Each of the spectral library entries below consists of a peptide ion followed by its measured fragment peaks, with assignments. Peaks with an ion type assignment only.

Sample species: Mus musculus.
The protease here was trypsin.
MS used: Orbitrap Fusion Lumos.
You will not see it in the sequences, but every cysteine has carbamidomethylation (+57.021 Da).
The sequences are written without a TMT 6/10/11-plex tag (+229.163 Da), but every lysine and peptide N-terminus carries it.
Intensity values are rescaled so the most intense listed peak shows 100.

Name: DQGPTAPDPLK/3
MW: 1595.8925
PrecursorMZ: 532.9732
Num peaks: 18
230.170 70 whole tag
293.710 25 y3^2
345.198 24 b1
376.276 100 y1
445.261 8 a2
473.256 22 b2
489.361 54 y2
502.283 8 a3
513.252 12 b3-NH3
530.278 50 b3
586.413 96 y3
700.383 15 a5
701.441 12 y4
710.368 32 b5-H2O
728.379 28 b5
771.422 20 a6
798.492 10 y5
799.416 16 b6
Conf.: 0.99

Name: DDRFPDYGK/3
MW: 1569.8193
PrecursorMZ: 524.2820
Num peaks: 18
120.081 41 imm. F
136.076 23 imm. Y
230.171 100 whole tag
308.667 39 b3^2
345.198 24 b1
376.277 46 y1
433.298 37 y2
460.225 27 b2
488.242 42 b6^2
556.309 9 y7^2
556.812 12 y7^2 M+1
596.363 64 y3
599.301 39 b3-NH3
613.824 13 y8^2
711.391 21 y4
746.370 21 b4-NH3
808.443 24 y5
958.450 14 b6-NH3
Conf.: 0.99

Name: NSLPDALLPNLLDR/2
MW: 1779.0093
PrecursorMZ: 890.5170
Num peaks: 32
158.093 9 y1-NH3
175.120 69 y1
212.104 35 internal PN
213.088 7 internal PD
230.171 100 whole tag
273.120 6 y2-NH3
284.125 24 internal PDA
316.219 13 a1
325.188 32 internal LPN
344.214 41 b1
397.209 11 internal LPDA
403.251 38 a2
413.236 10 b2-H2O
431.246 68 b2
438.272 8 internal LLPN
510.294 5 internal PDALL
516.336 26 a3
526.320 6 b3-H2O
544.331 36 b3
553.299 10 internal PNLLD
613.332 6 y5-NH3
710.385 5 y6-NH3
727.412 19 y6
756.410 30 b5
827.447 25 b6
840.495 5 y7
912.537 4 a7
940.531 15 b7
1024.616 41 y9
1053.615 7 b8
1236.696 19 y11
1237.698 23 y11 M+1
Conf.: 0.99